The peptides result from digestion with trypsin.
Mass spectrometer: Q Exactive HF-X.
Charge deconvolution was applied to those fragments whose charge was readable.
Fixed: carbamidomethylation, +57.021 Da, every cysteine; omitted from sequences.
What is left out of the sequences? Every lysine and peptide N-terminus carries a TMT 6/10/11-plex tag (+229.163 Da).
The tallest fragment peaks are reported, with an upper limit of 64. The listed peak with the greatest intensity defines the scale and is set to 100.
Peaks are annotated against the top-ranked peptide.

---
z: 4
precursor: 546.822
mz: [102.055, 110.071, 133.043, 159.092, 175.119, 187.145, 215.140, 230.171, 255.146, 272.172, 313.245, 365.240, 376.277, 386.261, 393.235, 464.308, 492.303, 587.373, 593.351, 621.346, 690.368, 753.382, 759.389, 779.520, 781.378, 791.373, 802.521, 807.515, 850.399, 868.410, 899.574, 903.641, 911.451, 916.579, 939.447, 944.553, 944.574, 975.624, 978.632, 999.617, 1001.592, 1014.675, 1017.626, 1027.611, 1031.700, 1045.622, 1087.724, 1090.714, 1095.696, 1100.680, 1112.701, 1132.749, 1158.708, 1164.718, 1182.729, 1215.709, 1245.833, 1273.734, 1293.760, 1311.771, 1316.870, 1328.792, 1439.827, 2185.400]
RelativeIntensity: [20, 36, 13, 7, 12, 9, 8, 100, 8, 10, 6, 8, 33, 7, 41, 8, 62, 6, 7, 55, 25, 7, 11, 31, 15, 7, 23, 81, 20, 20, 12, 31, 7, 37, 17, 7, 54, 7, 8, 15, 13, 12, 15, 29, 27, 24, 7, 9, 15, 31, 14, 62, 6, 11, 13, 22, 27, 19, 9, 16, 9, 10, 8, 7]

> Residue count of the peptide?
Its length is 13 residues.

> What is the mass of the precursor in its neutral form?
2183.259 Da, found by subtracting 1.00728 from the m/z and multiplying the difference by 4.

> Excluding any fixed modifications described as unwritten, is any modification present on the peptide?
None.

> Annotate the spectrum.
376.277 y(1); 903.641 y(4); 1031.700 y(5); 1132.749 y(6); 1245.833 y(7); 1316.870 y(8); 393.235 b(1); 492.303 b(2); 621.346 b(3); 781.378 b(4); 868.410 b(5); 939.447 b(6); 1014.675 y(5)-NH3; 850.399 b(5)-H2O; 365.240 a(1); 464.308 a(2); 593.351 a(3); 753.382 a(4); 911.451 a(6); 587.373 int(TQK); 102.055 immonium E; 133.043 immonium C(cam); 230.171 intact tag

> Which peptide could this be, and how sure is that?
YVECSALTQKGLK - 99%

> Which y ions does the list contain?
y1, y4, y5, y6, y7 and y8.